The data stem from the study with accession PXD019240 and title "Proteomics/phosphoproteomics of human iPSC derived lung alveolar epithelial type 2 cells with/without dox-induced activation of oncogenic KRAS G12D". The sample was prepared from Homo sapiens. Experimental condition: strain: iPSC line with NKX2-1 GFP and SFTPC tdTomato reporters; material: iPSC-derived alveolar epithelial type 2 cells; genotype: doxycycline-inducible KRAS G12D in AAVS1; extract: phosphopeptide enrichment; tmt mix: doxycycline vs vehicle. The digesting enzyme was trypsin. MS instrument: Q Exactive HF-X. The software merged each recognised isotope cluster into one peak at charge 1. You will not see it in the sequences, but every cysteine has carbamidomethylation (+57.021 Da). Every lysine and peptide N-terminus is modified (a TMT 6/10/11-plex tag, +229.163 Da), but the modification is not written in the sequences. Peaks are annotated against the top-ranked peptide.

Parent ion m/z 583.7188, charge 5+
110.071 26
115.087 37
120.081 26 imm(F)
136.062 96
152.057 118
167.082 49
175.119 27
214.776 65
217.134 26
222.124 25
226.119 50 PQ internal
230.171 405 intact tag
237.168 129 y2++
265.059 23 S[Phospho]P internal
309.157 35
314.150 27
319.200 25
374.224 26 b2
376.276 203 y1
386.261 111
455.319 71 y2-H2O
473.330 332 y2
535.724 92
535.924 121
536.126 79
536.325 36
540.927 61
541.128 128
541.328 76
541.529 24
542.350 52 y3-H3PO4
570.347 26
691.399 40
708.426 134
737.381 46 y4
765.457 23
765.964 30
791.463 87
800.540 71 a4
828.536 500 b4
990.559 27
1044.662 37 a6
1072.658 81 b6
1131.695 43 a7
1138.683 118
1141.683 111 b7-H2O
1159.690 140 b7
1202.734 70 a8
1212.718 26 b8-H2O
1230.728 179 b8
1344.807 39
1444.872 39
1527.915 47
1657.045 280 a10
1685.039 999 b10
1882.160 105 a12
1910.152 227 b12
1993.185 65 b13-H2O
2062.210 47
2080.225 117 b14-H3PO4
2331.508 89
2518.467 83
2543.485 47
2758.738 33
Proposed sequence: SGPKPFSAPKPQTS[Phospho]PS[Phospho]PK (leaning) or SGPKPFSAPKPQT[Phospho]SPS[Phospho]PK (doubtful)
Same sequence; the site is what is uncertain.
From protein: Adenylyl cyclase-associated protein 1 (CAP1, Q01518)